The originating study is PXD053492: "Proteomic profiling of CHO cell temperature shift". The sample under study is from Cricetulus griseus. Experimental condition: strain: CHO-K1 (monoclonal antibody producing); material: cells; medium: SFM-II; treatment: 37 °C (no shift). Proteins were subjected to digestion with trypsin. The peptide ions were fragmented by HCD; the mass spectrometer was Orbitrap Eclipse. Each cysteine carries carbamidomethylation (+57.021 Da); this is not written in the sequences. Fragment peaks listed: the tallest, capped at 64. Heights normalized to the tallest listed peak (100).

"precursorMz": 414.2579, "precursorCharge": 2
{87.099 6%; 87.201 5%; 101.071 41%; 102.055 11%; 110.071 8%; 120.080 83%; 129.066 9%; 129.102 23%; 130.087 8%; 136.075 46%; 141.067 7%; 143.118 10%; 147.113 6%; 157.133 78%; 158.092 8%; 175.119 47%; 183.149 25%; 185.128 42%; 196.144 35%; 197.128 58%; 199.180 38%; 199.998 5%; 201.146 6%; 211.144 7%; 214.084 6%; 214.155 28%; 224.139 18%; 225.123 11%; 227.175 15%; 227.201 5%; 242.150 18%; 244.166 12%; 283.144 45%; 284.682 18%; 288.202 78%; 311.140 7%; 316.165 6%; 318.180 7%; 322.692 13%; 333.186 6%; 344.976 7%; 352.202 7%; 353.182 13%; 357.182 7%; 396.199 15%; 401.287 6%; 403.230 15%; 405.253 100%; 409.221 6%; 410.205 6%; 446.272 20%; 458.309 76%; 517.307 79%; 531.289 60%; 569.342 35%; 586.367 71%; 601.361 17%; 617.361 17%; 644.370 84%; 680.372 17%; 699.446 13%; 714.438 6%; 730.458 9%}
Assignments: y1 (175.119), y2 (288.202), y3 (401.287), y4 (458.309), y5 (586.367), y6 (699.446), b2 (242.150), y1-17 (158.092), y5-17 (569.342), b2-18 (224.139), b2-17 (225.123), b3-17 (353.182), b4-18 (409.221), b4-17 (410.205), a1 (101.071), a2 (214.155), parent-18(2+) (405.253)
Peptide call: QLQGLLR (confidence 99%)
Modified residues: none; Chemical formula: C36H66N12O10; Theoretical neutral mass: 826.5025 Da; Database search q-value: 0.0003; Measured neutral mass: 826.501 Da; Order not shown by the fragments: none